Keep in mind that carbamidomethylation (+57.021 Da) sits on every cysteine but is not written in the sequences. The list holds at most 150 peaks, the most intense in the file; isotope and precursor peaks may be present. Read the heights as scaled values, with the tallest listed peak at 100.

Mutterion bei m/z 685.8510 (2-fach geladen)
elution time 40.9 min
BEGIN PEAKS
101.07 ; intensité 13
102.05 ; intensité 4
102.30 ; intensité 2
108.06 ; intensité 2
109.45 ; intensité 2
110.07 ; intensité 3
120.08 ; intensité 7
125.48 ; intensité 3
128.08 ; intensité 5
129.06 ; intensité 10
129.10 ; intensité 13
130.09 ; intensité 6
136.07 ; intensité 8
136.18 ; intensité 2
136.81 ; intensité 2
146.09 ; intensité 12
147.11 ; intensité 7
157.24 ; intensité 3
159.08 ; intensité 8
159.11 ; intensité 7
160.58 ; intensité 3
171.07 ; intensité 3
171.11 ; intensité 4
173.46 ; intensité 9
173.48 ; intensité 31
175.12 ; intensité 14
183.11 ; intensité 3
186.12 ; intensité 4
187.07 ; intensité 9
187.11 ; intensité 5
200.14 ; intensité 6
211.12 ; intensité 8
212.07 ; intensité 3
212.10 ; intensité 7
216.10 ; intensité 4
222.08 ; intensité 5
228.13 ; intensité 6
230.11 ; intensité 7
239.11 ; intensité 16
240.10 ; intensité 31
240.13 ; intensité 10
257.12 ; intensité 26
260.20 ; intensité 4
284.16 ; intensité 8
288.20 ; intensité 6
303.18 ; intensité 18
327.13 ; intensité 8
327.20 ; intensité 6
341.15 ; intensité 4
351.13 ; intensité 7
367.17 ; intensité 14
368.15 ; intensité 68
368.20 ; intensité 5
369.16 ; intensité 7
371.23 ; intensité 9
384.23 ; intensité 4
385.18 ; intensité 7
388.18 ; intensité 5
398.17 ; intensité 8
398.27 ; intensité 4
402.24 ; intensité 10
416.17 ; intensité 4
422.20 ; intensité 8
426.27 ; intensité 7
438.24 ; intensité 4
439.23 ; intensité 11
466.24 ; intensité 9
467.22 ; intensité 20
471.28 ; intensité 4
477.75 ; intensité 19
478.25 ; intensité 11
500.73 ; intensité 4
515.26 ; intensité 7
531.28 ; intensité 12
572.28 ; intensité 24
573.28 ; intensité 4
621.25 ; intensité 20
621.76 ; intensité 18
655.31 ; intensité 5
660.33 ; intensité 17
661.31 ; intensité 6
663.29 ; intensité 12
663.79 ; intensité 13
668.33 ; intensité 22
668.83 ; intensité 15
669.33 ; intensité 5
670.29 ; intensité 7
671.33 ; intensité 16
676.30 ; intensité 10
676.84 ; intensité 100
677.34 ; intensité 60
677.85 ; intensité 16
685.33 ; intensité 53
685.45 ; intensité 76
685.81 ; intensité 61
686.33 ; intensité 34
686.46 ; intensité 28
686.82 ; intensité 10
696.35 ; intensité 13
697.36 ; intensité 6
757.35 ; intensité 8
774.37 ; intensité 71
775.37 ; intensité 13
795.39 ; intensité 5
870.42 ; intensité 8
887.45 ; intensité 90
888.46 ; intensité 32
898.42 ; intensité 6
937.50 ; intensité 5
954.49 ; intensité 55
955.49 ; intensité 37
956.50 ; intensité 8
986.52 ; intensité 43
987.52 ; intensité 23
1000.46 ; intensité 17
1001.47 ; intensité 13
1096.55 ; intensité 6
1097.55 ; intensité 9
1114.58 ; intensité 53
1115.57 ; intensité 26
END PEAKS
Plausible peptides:
  QQQVLNEENLR - fairly confident, 90%
PTMs: none | Chemical formula: C56H95N19O21 | Calculated monoisotopic mass: 1369.6950 Da | Precursor mass error: -5.5 ppm | Intensity explained: 46% | Bond coverage: 9 of 10 | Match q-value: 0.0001 | Neutral mass: 1369.687 Da | Order not shown by the fragments: none
Fragment annotation:
- a1, 101.07
- imm. E, 102.05
- y1, 175.12
- internal QV-CO, 200.14
- internal QV, 228.13
- b2-H2O, 239.11
- b2-NH3, 240.10
- b2, 257.12
- y2, 288.20
- internal VLN, 327.20
- b3-H2O, 367.17
- b3-NH3, 368.15
- b3-NH3 iso1, 369.16
- y3-H2O, 384.23
- b3, 385.18
- y3, 402.24
- b4-H2O, 466.24
- b4-NH3, 467.22
- y4, 531.28
- y5, 660.33
- p-H2O^2+, 676.84
- p-H2O^2+ iso1, 677.34
- p-H2O^2+ iso2, 677.85
- y6-NH3, 757.35
- y6, 774.37
- y6 iso1, 775.37
- y7-NH3, 870.42
- y7, 887.45
- y7 iso1, 888.46
- y8, 986.52
- y8 iso1, 987.52
- y9-NH3, 1097.55
- y9, 1114.58
- y9 iso1, 1115.57

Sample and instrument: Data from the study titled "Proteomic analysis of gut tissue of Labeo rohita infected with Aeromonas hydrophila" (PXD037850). The sample was taken from Labeo rohita. The proteins had been digested by trypsin. Mass spectrometer Orbitrap Fusion, fragmentation HCD.